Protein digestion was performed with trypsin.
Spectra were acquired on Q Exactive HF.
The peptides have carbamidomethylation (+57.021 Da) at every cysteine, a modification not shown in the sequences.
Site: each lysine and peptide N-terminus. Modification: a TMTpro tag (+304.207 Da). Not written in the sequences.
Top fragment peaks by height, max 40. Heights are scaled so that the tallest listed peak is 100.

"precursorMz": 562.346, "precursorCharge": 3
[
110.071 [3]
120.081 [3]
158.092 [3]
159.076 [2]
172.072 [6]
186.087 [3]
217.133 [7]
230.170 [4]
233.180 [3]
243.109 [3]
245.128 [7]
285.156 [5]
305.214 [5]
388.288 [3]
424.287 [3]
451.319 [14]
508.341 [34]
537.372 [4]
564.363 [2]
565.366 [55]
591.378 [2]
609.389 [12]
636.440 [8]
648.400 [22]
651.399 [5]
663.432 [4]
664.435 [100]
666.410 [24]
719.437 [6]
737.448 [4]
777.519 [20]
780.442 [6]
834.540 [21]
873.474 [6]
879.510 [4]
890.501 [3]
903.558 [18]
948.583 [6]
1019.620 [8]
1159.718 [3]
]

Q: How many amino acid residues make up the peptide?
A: Length: 11 residues.

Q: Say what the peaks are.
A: {"y1": 451.319, "y2": 508.341, "y3": 609.389, "y4": 666.410, "y5": 737.448, "b2": 565.366, "b3": 664.435, "b4": 777.519, "b5": 834.540, "b6": 948.583, "b7": 1019.620, "y3-H2O": 591.378, "y4-H2O": 648.400, "y5-H2O": 719.437, "y7-H2O": 890.501, "a1": 424.287, "a2": 537.372, "a3": 636.440, "int NA-CO": 158.092, "int GT": 159.076, "int GN": 172.072, "int NA": 186.087, "int GNA": 243.109, "int IGN": 285.156, "immonium F": 120.081, "cleaved tag": 305.214}

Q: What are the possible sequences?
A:
- FLVIGNAGTGK	almost certain